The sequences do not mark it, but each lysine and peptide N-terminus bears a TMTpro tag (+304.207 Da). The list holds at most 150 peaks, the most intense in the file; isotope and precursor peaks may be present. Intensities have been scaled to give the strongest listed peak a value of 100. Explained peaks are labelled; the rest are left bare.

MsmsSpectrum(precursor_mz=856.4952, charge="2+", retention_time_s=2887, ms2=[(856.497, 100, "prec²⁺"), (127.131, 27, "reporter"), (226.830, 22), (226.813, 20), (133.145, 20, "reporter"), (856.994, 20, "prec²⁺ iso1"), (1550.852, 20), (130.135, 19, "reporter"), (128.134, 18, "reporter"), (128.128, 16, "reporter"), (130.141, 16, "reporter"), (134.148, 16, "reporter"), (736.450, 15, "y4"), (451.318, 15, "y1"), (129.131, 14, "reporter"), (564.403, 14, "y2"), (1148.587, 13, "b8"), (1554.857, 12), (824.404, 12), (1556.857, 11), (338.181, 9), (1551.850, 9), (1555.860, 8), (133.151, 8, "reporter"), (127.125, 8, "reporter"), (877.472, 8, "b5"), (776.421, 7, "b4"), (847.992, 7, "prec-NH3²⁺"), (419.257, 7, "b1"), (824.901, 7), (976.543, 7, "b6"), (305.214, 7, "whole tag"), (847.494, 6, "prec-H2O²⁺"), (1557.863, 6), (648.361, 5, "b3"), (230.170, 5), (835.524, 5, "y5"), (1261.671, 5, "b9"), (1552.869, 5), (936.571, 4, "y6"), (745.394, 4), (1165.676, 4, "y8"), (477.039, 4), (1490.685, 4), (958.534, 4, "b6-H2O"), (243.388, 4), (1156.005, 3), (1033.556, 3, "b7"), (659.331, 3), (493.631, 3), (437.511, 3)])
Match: NQTQTVGDIK - confident, 99%
Monoisotopic mass: 1710.9761 Da
Precursor mass error: -0.2 ppm
Cleavages seen: 9 of 9
Protein's organism: Bdellovibrio bacteriovorus
Precursor neutral mass: 1710.976 Da
Residues the ladder does not order: none

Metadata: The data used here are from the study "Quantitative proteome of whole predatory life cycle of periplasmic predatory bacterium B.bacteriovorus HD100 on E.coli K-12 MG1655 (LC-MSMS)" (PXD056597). Source organism: Bdellovibrio bacteriovorus HD100. Digested with trypsin. Instrument for these spectra: Orbitrap Fusion Lumos.